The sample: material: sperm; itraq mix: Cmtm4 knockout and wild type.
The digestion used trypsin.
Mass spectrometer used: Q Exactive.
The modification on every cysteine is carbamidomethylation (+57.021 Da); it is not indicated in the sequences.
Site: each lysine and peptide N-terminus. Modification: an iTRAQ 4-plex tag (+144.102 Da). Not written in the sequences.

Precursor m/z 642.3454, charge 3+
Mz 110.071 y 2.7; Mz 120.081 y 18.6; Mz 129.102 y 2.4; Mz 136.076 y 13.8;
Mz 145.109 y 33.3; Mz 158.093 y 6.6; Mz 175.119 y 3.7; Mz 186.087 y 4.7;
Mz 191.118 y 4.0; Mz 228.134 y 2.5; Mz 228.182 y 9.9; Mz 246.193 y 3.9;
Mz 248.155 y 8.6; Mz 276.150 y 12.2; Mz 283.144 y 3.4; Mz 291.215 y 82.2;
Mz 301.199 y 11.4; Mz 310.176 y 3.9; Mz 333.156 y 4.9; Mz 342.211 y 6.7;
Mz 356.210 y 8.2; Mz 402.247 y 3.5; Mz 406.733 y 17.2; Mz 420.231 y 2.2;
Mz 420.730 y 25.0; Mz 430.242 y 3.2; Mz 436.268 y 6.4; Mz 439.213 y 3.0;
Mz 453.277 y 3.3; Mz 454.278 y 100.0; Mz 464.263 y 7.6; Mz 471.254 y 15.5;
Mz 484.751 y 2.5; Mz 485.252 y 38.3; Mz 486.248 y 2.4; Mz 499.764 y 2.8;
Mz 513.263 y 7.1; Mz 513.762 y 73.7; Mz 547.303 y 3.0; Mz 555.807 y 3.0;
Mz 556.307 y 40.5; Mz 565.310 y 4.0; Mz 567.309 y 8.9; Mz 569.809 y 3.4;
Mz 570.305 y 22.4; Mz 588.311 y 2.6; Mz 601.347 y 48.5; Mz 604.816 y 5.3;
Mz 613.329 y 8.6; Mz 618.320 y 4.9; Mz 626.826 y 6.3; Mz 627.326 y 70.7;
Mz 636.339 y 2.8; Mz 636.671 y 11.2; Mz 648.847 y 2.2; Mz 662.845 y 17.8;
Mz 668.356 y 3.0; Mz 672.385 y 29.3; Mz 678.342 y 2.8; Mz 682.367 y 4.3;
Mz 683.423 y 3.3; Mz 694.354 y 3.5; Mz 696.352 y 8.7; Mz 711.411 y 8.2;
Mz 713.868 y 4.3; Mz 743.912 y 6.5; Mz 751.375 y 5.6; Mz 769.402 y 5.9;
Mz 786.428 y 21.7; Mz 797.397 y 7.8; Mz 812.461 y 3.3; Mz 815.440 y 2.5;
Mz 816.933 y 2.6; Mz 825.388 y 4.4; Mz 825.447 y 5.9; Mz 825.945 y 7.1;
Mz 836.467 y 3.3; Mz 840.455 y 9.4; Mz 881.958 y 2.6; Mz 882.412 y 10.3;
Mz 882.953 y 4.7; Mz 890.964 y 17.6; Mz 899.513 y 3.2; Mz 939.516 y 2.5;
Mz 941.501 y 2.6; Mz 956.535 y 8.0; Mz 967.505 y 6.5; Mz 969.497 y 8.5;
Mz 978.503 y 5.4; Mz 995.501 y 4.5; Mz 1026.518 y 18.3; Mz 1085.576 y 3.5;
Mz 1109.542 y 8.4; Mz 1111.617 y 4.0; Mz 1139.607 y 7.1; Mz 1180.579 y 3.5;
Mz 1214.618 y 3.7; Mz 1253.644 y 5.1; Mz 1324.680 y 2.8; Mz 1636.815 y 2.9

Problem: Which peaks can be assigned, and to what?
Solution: 291.22 [y1 +K] | 454.28 [y2 +Y] | 601.35 [y3 +F] | 672.39 [y4 +A] | 786.43 [y5 +N] | 899.51 [y6 +L] | 956.54 [y7 +G] | 1085.58 [y8 +E] | 1214.62 [y9 +E] | 743.91 [y10(2+) +K] | 825.45 [y11(2+) +Y] | 276.15 [b1 +M] | 439.21 [b2 +Y] | 711.41 [b3 +K] | 356.21 [b3(2+)] | 840.46 [b4 +E] | 420.73 [b4(2+)] | 969.50 [b5 +E] | 485.25 [b5(2+)] | 1026.52 [b6 +G] | 513.76 [b6(2+)] | 1139.61 [b7 +L] | 570.31 [b7(2+)] | 1253.64 [b8 +N] | 627.33 [b8(2+)] | 1324.68 [b9 +A] | 662.85 [b9(2+)] | 436.27 [y2-H2O] | 769.40 [y5-NH3] | 816.93 [y11-NH3(2+)] | 618.32 [b8-H2O(2+)] | 248.16 [a1] | 683.42 [a3] | 812.46 [a4] | 941.50 [a5] | 636.34 [precursor-H2O(3+)] | 636.67 [precursor-NH3(3+)] | 158.09 [internal NA-CO] | 186.09 [internal NA] | 228.13 [internal LN] | 333.16 [internal NAF] | 402.25 [internal KE] | 547.30 [internal YKE-H2O] | 565.31 [internal YKE] | 588.31 [internal KEEG] | 694.35 [internal YKEE] | 120.08 [Imm-F] | 136.08 [Imm-Y] | 145.11 [cleaved tag] | 825.95 [y11(2+) iso1]

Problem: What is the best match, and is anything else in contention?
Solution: MYKEEGLNAFYK [very strong, 99%]